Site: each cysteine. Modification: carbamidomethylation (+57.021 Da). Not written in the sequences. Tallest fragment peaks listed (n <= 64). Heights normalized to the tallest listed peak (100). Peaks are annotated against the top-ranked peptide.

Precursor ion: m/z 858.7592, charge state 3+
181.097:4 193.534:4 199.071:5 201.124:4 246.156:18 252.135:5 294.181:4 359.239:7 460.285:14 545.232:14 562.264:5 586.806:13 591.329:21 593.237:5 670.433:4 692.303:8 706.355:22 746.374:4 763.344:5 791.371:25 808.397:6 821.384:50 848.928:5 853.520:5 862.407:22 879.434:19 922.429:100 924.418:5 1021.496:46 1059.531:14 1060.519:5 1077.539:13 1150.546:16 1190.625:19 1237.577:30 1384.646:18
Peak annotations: 246.156 (y2) | 359.239 (y3) | 460.285 (y4) | 591.329 (y5) | 706.355 (y6) | 821.384 (y7) | 922.429 (y8) | 1021.496 (y9) | 1150.546 (y10) | 1237.577 (y11) | 1384.646 (y12) | 562.264 (b6) | 808.397 (b8) | 879.434 (b9) | 1077.539 (b11) | 1190.625 (b12) | 545.232 (b6-NH3) | 692.303 (b7-NH3) | 791.371 (b8-NH3) | 862.407 (b9-NH3) | 1059.531 (b11-H2O) | 1060.519 (b11-NH3) | 201.124 (internal VT)
Candidate: VGNAGYFVAPTIFSEVTDDMTIAR
Est. probability: 99%
Molecular formula: C115H176N28O37S | Calculated monoisotopic mass: 2573.2472 Da | Error: +3.3 ppm | Share of listed intensity explained: 88% | Bonds covered: 15 of 23 | Protein: Aldehyde dehydrogenase domain-containing protein (NEZAVI_LOCUS14082, A0A9P0HQM2) | Organism: Nezara viridula | Observed mass: 2573.256 Da | Stretches of unproven order: V1-Y6, F7-V8, P10-T11, A23-R24

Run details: The sample originates from Nezara viridula. Salivary gland proteomes of two phytophagous stink bugs, the invasive brown marmorated stink bug and the native southern green stink bug, were characterised by LC-MS/MS to compare salivary protein functions relevant to plant-insect interactions. This part of the dataset holds the southern green stink bug sample. Conditions of this sample: material: salivary glands; sex and stage: mature female; extract: soluble protein extract, trypsin digest. The protease used was trypsin. Acquired on Q Exactive Plus.